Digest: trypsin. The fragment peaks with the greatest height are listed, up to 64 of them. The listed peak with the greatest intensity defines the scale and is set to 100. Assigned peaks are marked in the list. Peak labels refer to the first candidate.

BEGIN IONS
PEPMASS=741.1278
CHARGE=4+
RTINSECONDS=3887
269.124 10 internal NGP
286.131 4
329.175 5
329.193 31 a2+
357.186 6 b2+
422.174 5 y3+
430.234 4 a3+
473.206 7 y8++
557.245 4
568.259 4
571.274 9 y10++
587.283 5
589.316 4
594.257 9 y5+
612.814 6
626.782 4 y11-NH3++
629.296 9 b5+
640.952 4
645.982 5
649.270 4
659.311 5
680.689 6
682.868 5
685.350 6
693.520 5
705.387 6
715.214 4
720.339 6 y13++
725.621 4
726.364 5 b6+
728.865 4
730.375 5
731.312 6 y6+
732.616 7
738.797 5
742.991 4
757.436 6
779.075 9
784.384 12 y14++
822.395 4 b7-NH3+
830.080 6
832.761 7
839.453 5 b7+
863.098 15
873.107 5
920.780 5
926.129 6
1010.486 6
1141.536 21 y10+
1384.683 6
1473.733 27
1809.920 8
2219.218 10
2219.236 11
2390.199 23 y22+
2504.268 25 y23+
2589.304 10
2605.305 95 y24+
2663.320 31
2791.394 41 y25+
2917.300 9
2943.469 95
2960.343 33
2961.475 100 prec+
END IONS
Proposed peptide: (cam)-LWTNGPIADKLQQGLQPVVDHATC(cam)SR 85%
Modified residues: carbamidomethylation on the N-terminus and carbamidomethylation on C24
Elemental formula: C128H205N39O40S
Calculated monoisotopic mass: 2960.4927 Da
Explained intensity: 51%
Backbone bonds with an ion: 14 of 25
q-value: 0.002
From protein: Chymotrypsin-C (CTRC, Q99895)
Observed mass: 2960.482 Da
Residues whose order the peaks leave open: A8-Q12, G14-Q16, P17-V18, V19-D20, A22-T23, C24-R26